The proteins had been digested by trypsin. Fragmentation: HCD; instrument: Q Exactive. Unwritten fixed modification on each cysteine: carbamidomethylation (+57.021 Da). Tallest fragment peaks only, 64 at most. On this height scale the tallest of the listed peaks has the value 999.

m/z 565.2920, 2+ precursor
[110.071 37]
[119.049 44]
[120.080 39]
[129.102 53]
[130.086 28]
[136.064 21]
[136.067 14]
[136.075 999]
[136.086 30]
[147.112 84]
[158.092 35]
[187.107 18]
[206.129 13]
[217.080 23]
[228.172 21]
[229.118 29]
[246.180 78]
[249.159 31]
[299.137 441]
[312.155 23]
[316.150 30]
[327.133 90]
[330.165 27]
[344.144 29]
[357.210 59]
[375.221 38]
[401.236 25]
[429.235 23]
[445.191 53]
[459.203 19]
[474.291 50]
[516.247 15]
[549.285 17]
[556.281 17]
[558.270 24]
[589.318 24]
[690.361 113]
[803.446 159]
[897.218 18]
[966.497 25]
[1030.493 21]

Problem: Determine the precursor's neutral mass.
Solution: M = (m/z − 1.00728) × 2 = 1128.569 Da.

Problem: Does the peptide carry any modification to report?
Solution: No modifications to list.

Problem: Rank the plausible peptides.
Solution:
1. YYLTDVEVK: 0.99

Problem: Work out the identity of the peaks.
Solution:
mz,ion
147.112,y1
246.180,y2
375.221,y3
474.291,y4
589.318,y5
690.361,y6
803.446,y7
966.497,y8
327.133,b2
129.102,y1-H2O
130.086,y1-NH3
228.172,y2-H2O
357.210,y3-H2O
299.137,a2
556.281,p-H2O++
217.080,int TD
229.118,int VE
312.155,int LTD-H2O
316.150,int TDV
330.165,int LTD
344.144,int DVE
429.235,int LTDV
445.191,int TDVE
136.075,imm(Y)

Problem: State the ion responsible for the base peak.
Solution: The ion imm(Y) gives the peak at m/z 136.075; it corresponds to the immonium ion of tyrosine.

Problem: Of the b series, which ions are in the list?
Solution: b2.